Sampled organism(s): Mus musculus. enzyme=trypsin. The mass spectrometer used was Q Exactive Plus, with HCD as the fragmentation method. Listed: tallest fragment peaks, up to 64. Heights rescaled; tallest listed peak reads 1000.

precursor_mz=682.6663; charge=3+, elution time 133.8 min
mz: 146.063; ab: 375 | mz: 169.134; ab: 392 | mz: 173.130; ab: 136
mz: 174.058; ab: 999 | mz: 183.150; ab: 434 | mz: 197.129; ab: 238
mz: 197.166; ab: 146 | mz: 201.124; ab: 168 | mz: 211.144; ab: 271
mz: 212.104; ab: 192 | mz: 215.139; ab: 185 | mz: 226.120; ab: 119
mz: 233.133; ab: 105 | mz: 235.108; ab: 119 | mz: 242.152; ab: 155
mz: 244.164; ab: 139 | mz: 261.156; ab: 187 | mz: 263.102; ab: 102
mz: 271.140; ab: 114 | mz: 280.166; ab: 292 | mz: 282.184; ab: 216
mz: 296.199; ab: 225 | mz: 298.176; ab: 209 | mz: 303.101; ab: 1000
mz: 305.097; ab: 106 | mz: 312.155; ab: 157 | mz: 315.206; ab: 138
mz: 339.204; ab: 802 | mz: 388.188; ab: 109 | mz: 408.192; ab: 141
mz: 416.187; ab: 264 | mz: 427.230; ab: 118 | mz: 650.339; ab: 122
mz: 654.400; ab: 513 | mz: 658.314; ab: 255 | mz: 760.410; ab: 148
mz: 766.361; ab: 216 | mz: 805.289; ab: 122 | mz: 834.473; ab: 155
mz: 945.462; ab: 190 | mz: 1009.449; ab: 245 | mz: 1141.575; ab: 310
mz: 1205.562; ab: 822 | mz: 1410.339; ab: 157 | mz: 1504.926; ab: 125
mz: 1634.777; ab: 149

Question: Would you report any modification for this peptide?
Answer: Yes. Reportable: acetylation on the N-terminus and oxidation on M15.

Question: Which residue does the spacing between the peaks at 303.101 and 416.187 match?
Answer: The difference is 113.086, which corresponds to leucine or isoleucine (L/I), residue mass 113.084.

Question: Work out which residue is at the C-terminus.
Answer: Lysine, symbol K.

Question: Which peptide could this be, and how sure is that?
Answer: (+42.01)-MELSPLQPVNENMLM(+15.99)NK
How sure: 98%

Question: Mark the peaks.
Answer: 261.156 y2; 408.192 y3; 766.361 y6; 1009.449 y8; 1205.562 y10; 174.058 b1; 303.101 b2; 416.187 b3; 1141.575 y10-CH4SO; 658.314 y11-H2O(2+); 146.063 a1; 388.188 a3; 280.166 internal-LSP-H2O; 298.176 internal-LSP; 339.204 internal-PLQ